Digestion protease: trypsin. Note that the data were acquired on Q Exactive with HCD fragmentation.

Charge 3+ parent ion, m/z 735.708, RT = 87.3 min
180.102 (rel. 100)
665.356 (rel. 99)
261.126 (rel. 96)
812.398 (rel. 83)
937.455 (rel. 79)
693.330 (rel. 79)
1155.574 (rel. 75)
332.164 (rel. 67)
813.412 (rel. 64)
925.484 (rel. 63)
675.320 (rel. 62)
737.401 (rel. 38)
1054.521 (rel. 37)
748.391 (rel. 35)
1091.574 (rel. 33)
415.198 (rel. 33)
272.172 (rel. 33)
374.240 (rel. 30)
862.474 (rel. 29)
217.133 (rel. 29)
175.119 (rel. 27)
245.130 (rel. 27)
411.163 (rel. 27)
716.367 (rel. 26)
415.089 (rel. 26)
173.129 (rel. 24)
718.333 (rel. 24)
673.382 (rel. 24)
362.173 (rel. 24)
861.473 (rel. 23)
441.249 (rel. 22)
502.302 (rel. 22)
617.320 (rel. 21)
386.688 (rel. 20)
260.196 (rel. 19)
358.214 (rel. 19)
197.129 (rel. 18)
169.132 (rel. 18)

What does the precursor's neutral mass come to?
Taking the proton mass 1.00728 off the m/z and then multiplying by 3 gives 2204.102 Da.

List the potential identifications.
LM[Oxidation]APYTPFLTELM[Oxidation]YQNLK (prob. 99%)

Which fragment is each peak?
260.196: y2
374.240: y3
502.302: y4
665.356: y5
812.398: y6
925.484: y7
1054.521: y8
1155.574: y9
261.126: b2
332.164: b3
693.330: b6
937.455: b8
1091.574: y9-CH4SO
748.391: y12-NH3(2+)
197.129: b2-CH4SO
675.320: b6-H2O
217.133: int(PF-CO)
245.130: int(PF)
358.214: int(PFL)
362.173: int(PYT)

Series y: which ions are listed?
y2, y3, y4, y5, y6, y7, y8 and y9.